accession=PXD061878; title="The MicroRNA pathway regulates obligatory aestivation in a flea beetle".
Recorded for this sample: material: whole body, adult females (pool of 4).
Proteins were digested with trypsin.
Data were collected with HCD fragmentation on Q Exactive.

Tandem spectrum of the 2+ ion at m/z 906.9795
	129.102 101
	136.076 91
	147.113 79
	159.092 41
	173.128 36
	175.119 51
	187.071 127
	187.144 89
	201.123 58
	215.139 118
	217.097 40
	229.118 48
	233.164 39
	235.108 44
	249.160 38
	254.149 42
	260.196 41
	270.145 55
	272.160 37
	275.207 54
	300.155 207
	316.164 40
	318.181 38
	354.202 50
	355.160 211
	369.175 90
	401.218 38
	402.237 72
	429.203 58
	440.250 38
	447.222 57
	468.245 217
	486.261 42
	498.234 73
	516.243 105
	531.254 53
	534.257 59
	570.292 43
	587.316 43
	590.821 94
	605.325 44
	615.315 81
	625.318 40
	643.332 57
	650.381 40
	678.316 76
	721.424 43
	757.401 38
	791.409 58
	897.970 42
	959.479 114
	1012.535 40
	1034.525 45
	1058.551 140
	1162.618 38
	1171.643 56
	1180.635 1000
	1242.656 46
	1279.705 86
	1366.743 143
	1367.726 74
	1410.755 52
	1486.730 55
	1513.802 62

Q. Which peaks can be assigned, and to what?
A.
m/z 129.102: y1-H2O
m/z 136.076: imm Y
m/z 147.113: y1
m/z 187.071: b2
m/z 201.123: internal ID-CO
m/z 217.097: internal FS-H2O
m/z 229.118: internal ID
m/z 235.108: internal FS
m/z 272.160: a3
m/z 275.207: y2
m/z 300.155: b3
m/z 318.181: internal GLF
m/z 447.222: b4
m/z 516.243: b5-H2O
m/z 531.254: internal PAYQA
m/z 534.257: b5
m/z 590.821: y10++
m/z 615.315: b6-H2O
m/z 650.381: y5
m/z 721.424: y6
m/z 757.401: y13++
m/z 897.970: precursor-H2O++
m/z 1162.618: y10-H2O
m/z 1180.635: y10
m/z 1279.705: y11
m/z 1366.743: y12
m/z 1513.802: y13

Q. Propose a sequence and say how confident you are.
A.
* EGLFSVPAYQAFIDKK 0.99
Probable second peptide in the scan: TLIDEAIVNNDNELIK (2+), giving b2 215.139, y2 260.196, b6 643.332, y8 959.479, y9 1058.551, y13 1486.730